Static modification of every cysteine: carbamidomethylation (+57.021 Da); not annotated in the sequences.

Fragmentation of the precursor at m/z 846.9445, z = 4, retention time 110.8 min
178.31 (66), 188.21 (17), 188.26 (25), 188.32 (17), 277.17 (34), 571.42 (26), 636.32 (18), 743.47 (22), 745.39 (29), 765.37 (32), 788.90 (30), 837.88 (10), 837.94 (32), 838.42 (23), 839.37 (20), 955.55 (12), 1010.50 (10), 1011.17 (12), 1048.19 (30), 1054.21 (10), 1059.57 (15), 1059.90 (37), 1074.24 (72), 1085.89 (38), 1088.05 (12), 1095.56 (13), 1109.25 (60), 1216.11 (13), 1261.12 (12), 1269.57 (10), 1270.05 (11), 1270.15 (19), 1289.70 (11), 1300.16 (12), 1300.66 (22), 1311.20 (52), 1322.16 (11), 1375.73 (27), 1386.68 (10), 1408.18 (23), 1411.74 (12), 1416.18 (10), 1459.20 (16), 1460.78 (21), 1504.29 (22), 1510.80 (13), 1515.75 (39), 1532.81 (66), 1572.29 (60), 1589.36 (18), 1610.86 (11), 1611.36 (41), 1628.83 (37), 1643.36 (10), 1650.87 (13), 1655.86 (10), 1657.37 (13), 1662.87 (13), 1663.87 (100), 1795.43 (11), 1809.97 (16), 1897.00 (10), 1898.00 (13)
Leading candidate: IILLTDGDPTVGETNPRSIQNNVREAVSGRY
Estimated probability: 99%
Alternatives: none close
PTMs: none
Error: +1.6 ppm
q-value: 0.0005
Organism: Homo sapiens
Precursor neutral mass: 3383.749 Da
Order not fixed by the main ion series: L4-T5, D6-G7, D8-P9, T10-G12, E13-R17, I19-R24, A26-V27
Assigned peaks: 1095.56 y19^2+, 1416.18 y26^2+, 636.32 z6, 765.37 z7, 745.39 z13^2+, 788.90 z14^2+, 1216.11 z22^2+, 1322.16 z24^2+, 1408.18 z26^2+, 1010.50 z28^3+, 1048.19 z29^3+, 1085.89 z30^3+, 571.42 c5, 743.47 c7, 955.55 c9, 1809.97 c17, 1897.00 c18, 1311.20 c24^2+, 1375.73 c25^2+, 1460.78 c27^2+, 1504.29 c28^2+, 1532.81 c29^2+, 1610.86 c30^2+, 1074.24 c30^3+, 1898.00 c18 iso1

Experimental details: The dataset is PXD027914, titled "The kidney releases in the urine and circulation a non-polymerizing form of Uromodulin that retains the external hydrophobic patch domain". The origin of the sample is Homo sapiens. The sample: method: Orbitrap Fusion Lumos, chymotrypsin digest, EThcD. enzyme=chymotrypsin. For these spectra the fragmentation method was EThcD.